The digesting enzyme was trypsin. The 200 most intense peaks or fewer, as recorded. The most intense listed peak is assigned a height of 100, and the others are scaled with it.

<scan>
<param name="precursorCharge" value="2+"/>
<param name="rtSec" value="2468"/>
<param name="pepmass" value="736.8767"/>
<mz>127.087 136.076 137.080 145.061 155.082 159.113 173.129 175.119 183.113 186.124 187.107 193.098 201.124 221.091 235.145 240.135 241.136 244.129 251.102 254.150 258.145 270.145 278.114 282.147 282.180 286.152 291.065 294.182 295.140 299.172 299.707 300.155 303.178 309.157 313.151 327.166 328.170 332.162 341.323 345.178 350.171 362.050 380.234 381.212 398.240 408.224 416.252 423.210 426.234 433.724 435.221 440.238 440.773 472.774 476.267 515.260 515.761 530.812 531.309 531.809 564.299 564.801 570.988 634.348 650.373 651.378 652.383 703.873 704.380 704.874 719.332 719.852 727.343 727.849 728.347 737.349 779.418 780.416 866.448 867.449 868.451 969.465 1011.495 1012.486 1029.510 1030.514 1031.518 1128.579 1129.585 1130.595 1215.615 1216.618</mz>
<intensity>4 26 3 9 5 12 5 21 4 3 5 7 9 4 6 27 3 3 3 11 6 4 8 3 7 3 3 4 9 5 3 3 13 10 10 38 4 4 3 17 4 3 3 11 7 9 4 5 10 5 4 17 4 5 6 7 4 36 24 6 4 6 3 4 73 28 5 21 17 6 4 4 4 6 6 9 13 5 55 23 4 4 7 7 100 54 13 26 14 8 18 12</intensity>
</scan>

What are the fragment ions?
136.08 immonium Y, 137.08 immonium Y iso1, 145.06 b2, 159.11 int(SV-CO), 173.13 int(SL-CO), 175.12 y1, 183.11 int(SL-H2O), 187.11 int(SV), 201.12 int(SL), 240.14 b3-H2O, 241.14 b3-H2O iso1, 251.10 int(YS), 258.15 b3, 286.15 y2-NH3, 303.18 y2, 327.17 b4-H2O, 328.17 b4-H2O iso1, 332.16 int(SVY-H2O), 345.18 b4, 350.17 int(SVY), 423.21 y3-NH3, 426.23 b5-H2O, 433.72 y7++, 440.24 y3, 515.26 y8++, 515.76 y8++ iso1, 650.37 y5, 651.38 y5 iso1, 652.38 y5 iso2, 779.42 y6, 780.42 y6 iso1, 866.45 y7, 867.45 y7 iso1, 868.45 y7 iso2, 1011.50 y8-H2O, 1012.49 y8-NH3, 1029.51 y8, 1030.51 y8 iso1, 1031.52 y8 iso2, 1128.58 y9, 1129.59 y9 iso1, 1130.60 y9 iso2, 1215.62 y10, 1216.62 y10 iso1

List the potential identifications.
{"GSLSVYSEPIHQR": "99%"}

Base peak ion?
What appears at m/z 1029.510 is y8, namely the last 8 residues (YSEPIHQR), charge 1+.

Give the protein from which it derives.
Pyruvate kinase (PTSG_00497, F2TWM6, Salpingoeca rosetta), residues 30 to 42.

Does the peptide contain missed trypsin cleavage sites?
The peptide contains none.